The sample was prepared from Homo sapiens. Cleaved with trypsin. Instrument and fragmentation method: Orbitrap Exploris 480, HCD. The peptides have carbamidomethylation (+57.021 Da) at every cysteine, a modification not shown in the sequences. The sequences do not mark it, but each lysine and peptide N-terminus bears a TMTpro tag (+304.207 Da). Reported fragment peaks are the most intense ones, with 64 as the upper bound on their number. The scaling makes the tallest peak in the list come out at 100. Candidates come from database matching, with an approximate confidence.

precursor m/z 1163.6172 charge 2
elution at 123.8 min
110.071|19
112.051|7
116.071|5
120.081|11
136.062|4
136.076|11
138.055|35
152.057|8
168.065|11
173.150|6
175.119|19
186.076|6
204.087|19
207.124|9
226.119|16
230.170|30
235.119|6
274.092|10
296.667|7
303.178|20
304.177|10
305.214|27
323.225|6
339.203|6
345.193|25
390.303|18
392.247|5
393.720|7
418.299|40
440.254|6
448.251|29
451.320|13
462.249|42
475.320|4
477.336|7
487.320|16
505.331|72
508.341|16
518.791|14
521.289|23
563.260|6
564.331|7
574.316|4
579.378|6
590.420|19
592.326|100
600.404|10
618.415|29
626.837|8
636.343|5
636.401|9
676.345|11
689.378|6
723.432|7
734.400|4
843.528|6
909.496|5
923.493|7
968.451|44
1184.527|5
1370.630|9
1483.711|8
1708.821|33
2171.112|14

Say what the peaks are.
y1 175.119; y2 303.178; y4 563.260; y5 676.345; y7 968.451; y9 1184.527; y11 1370.630; y12 1483.711; y14 1708.821; b1 418.299; b2 505.331; b3 618.415; b5 843.528; b2-H2O 487.320; b3-H2O 600.404; a1 390.303; a2 477.336; a3 590.420; internal IPQ 339.203; imm(Y) 136.076; intact tag 305.214

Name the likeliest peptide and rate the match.
LSIPQLSVTDYEIMEQR (99%)